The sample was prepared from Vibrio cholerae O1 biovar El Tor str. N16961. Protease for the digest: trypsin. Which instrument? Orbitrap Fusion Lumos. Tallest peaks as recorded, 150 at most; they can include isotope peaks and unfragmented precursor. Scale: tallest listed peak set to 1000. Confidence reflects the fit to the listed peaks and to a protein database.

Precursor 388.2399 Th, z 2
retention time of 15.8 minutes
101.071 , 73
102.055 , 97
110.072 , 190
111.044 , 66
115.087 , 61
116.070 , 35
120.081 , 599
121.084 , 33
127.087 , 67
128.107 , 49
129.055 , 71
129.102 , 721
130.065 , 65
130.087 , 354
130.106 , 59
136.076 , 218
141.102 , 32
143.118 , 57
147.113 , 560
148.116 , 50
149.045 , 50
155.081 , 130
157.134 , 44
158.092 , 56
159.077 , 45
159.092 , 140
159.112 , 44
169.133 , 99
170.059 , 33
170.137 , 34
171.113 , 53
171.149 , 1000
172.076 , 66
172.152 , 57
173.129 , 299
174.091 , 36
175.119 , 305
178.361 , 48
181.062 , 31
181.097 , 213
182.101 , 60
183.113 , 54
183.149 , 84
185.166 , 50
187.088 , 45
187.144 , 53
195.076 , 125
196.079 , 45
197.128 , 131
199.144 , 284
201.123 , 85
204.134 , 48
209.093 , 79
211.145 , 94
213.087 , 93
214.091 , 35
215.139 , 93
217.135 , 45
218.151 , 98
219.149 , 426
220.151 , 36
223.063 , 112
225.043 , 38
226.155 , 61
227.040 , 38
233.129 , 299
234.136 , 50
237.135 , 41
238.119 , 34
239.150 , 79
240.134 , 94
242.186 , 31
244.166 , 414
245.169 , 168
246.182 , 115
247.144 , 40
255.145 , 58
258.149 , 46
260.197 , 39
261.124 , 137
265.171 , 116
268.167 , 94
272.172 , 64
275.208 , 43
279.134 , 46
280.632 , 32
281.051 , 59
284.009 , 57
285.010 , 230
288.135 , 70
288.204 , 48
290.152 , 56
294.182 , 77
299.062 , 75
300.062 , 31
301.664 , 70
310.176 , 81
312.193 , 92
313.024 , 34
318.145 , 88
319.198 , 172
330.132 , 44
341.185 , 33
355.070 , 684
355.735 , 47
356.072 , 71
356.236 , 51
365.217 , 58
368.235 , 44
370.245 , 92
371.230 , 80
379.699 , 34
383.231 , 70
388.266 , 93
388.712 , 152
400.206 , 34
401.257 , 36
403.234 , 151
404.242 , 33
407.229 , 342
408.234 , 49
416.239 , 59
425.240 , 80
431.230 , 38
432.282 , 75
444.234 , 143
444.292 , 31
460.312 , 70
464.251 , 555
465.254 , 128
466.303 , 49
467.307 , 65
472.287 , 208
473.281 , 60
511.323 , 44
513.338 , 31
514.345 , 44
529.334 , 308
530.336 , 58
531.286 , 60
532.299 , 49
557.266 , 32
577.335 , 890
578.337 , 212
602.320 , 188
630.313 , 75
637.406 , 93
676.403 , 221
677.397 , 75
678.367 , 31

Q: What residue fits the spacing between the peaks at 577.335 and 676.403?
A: Spacing 99.068 -> valine (V), residue mass 99.068.

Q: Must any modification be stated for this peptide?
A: Modifications to report: none.

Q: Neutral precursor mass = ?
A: 774.465 Da, found by subtracting 1.00728 from the m/z and multiplying the difference by 2.

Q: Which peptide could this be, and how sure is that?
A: {"VVLGPYK": "near certain, 99%"}

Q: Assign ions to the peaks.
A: 129.102 = y1-H2O, 130.087 = y1-NH3, 130.106 = y1-H2O+i, 136.076 = immonium Y, 147.113 = y1, 148.116 = y1+i, 171.149 = a2, 172.152 = a2+i, 199.144 = b2, 268.167 = internal LGP, 310.176 = y2, 318.145 = internal GPY, 407.229 = y3, 408.234 = y3+i, 431.230 = internal LGPY, 464.251 = y4, 465.254 = y4+i, 466.303 = b5, 577.335 = y5, 578.337 = y5+i, 676.403 = y6

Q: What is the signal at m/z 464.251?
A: Peak at m/z 464.251, assigned y4: the last 4 residues (GPYK), charge 1+.

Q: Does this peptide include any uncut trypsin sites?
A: The peptide contains none.